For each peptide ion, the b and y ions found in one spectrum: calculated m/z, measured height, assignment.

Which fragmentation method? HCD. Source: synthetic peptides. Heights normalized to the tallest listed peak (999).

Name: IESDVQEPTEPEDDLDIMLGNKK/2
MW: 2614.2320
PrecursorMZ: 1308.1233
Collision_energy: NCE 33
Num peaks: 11
147.113 238 y1
243.134 470 b2
445.193 580 b4
446.272 652 y4
544.261 595 b5
559.356 480 y5
744.374 374 y13^2
803.481 342 y7
907.946 375 y16^2
1487.741 999 y13
1814.884 642 y16

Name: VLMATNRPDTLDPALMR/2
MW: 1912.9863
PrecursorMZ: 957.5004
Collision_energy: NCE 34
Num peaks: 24
175.119 100 y1
213.160 38 b2
306.159 21 y2
344.200 16 b3
415.237 8 b4
419.243 8 y3
587.333 999 y5
642.840 5 y11^2
664.337 7 b12^2
702.360 8 y6
712.864 7 b13^2
785.904 5 y14^2
786.429 39 b7
851.424 5 y15^2
916.492 72 y8
998.509 156 b9
1031.519 5 y9
1099.556 7 b10
1128.572 78 y10
1212.641 18 b11
1327.667 705 b12
1495.757 15 b14
1608.841 9 b15
1739.882 14 b16

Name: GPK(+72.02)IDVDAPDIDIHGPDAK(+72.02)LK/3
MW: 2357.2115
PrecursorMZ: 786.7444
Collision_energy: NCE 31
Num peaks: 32
147.113 316 y1
260.197 168 y2
355.198 999 b3
399.206 87 b7^2
531.350 118 y4
583.309 144 b5
583.314 144 y10^2
639.856 152 y11^2
646.377 32 y5
682.377 48 b6
711.362 6 b13^2
743.430 467 y6
745.896 216 y13^2
779.891 51 b14^2
781.415 128 y14^2
800.451 244 y7
838.928 94 y15^2
868.441 7 b8
888.462 139 y16^2
937.510 270 y8
945.976 269 y17^2
949.960 22 b18^2
965.494 70 b9
1002.518 53 y18^2
1050.594 30 y9
1080.521 9 b10
1102.576 80 y19^2
1106.560 7 b20^2
1165.621 58 y10
1278.705 12 y11
1393.732 13 y12
1490.785 113 y13

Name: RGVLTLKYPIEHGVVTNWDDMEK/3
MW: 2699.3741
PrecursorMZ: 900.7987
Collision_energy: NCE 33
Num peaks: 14
147.113 900 y1
157.103 102 b3^2
276.155 638 y2
407.196 999 y3
522.223 981 y4
637.250 524 y5
704.409 120 b12^2
823.329 400 y6
937.372 324 y7
1038.420 850 y8
1137.488 463 y9
1138.057 397 y19^2
1244.133 109 y21^2
1277.642 157 b22^2

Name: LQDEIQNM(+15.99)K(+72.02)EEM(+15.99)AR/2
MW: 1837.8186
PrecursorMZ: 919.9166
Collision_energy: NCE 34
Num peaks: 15
175.119 412 y1
242.150 999 b2
246.156 260 y2
357.177 842 b3
393.191 317 y3
486.219 879 b4
522.234 440 y4
599.304 133 b5
620.768 44 y9^2
651.277 481 y5
851.393 385 y6
998.428 264 y7
1240.530 533 y9
1353.614 185 y10
1597.683 171 y12

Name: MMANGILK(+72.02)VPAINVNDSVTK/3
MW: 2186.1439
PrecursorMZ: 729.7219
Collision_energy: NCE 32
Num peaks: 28
147.113 238 y1
248.160 56 y2
263.088 43 b2
334.125 45 b3
347.229 56 y3
434.261 56 y4
448.168 28 b4
466.241 92 b8^2
495.267 33 y9^2
549.288 92 y5
579.312 200 y11^2
618.274 153 b6
628.846 23 y12^2
656.362 22 b12^2
663.331 150 y6
731.358 150 b7
762.399 81 y7
876.442 347 y8
877.452 161 b16^2
927.520 25 y17^2
931.474 52 b8
989.526 170 y9
1030.542 26 b9
1060.563 129 y10
1127.595 24 b10
1157.616 999 y11
1198.632 8 b11
1256.684 7 y12

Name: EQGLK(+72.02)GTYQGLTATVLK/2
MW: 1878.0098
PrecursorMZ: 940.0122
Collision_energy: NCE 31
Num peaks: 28
147.113 534 y1
258.108 326 b2
260.197 251 y2
315.130 274 b3
359.265 16 y3
460.313 77 y4
531.350 53 y5
567.775 69 b10^2
626.351 11 y12^2
628.330 173 b5
632.398 293 y6
674.841 62 b12^2
685.352 67 b6
710.359 150 b13^2
745.482 89 y7
786.399 83 b7
802.503 585 y8
810.417 39 b15^2
930.562 391 y9
1077.521 38 b9
1093.625 184 y10
1134.543 59 b10
1194.673 251 y11
1251.694 999 y12
1451.810 156 y13
1520.759 47 b14
1564.895 94 y14
1621.916 101 y15

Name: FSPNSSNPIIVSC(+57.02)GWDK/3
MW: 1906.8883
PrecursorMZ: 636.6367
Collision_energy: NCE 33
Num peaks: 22
147.113 180 y1
235.108 156 b2
262.140 118 y2
376.655 9 y6^2
446.203 33 b4
448.219 77 y3
482.731 9 y8^2
505.241 169 y4
533.235 24 b5
587.800 16 y10^2
620.267 26 b6
665.271 202 y5
734.310 396 b7
752.303 640 y6
831.363 76 b8
837.401 10 y15^2
851.372 604 y7
944.447 65 b9
964.456 999 y8
1077.540 44 y9
1156.600 11 b11
1174.593 102 y10

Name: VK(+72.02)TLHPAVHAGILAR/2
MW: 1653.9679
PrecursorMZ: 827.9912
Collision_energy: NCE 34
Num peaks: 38
175.119 57 y1
246.156 9 y2
300.192 127 b2
359.240 17 y3
369.224 8 y7^2
401.239 183 b3
418.759 2 y8^2
472.324 4 y4
502.804 74 y10^2
514.324 36 b4
528.303 3 b9^2
529.346 24 y5
571.333 57 y11^2
592.333 11 b11^2
600.383 42 y6
627.875 7 y12^2
648.875 8 b12^2
651.382 129 b5
678.399 25 y13^2
705.417 4 b13^2
737.442 78 y7
748.435 7 b6
778.457 25 y14^2
819.472 39 b7
836.510 38 y8
907.547 65 y9
918.541 18 b8
1004.600 999 y10
1055.600 9 b9
1126.637 8 b10
1141.659 178 y11
1183.658 3 b11
1254.743 45 y12
1296.742 6 b12
1355.791 76 y13
1409.826 3 b13
1480.863 7 b14
1555.907 3 y14

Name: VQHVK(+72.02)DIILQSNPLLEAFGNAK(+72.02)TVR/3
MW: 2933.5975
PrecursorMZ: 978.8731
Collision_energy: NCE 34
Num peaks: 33
175.119 465 y1
228.134 62 b2
274.187 73 y2
365.193 201 b3
375.235 568 y3
446.748 57 b7^2
464.262 157 b4
503.290 82 b8^2
559.832 54 b9^2
575.351 153 y4
623.861 97 b10^2
646.388 141 y5
664.378 137 b5
744.414 66 y13^2
760.431 235 y6
772.925 126 b13^2
779.405 287 b6
817.453 999 y7
892.489 626 b7
964.521 922 y8
965.523 473 y17^2
1005.573 952 b8
1035.558 807 y9
1118.657 388 b9
1164.601 966 y10
1246.715 138 b10
1277.685 643 y11
1333.747 83 b11
1390.769 115 y12
1447.790 205 b12
1487.822 478 y13
1601.865 73 y14
1688.897 62 y15